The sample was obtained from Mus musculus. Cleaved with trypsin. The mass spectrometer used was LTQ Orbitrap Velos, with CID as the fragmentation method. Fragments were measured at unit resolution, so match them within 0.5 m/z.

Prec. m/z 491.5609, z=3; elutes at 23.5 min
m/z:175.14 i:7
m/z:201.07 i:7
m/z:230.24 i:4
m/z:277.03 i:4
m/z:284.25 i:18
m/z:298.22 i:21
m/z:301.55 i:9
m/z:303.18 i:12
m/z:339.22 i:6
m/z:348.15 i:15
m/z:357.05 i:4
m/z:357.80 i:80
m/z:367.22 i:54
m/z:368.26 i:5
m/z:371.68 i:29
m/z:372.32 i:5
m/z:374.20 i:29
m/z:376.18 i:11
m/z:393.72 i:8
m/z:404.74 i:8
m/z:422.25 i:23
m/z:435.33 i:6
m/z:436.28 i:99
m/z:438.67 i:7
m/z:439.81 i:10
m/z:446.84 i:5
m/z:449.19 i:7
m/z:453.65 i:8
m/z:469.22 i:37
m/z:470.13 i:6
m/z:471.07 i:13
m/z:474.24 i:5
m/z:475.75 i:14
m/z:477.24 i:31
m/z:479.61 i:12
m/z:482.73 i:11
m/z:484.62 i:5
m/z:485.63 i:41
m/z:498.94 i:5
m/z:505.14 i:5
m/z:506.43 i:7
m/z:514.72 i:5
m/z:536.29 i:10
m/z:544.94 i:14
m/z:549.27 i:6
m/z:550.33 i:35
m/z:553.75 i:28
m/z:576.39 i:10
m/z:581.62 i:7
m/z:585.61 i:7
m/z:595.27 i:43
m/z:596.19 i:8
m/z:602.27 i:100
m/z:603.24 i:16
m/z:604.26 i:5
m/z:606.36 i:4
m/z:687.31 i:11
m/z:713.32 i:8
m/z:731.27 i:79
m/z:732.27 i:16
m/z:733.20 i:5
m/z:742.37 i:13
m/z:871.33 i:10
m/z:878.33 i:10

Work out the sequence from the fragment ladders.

A neutral mass of 1471.661 Da follows from the precursor at m/z 491.5609 with charge 3+.

y series from the C-terminal end, starting value H2O + H+ (19.018):
y1 175.14: +156.12 = R
y2 303.18: +128.04 = Q
y3 374.20: +71.02 = A
y4 602.27: +228.07 = C(+125.05)
y5 731.27: +129.00 = E
y6 878.33: +147.06 = F
From the last y ion to the whole peptide (MH+): 594.34 = a gap (could be C(+125.05) + H, after taking off the terminal +229.16, in either order)

With a proton (1.007) as the starting point, the b ladder from the N-terminus reads:
b1 367.22: +366.21 = H with the terminal +229.16
b2 595.27: +228.05 = C(+125.05)
b3 742.37: +147.10 = F
b4 871.33: +128.96 = E

Answer: the peptide is [+229.1629]-HC[+125.0477]FEC[+125.0477]AQR, with calculated mass 1471.654 Da.

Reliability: 99%
Annotated peaks: y1 175.14 | b2++ 298.22 | y4++ 301.55 | y2 303.18 | a1 339.22 | b1 367.22 | b1 isotope 368.26 | b3++ 371.68 | y3 374.20 | b4++ 436.28 | y6++ 439.81 | precursor-H2O+++ 485.63 | y7-H2O++ 544.94 | b5++ 550.33 | y7++ 553.75 | b2 595.27 | b2 isotope 596.19 | y4 602.27 | y4 isotope 603.24 | y5-H2O 713.32 | y5 731.27 | y5 isotope 732.27 | b3 742.37 | b4 871.33 | y6 878.33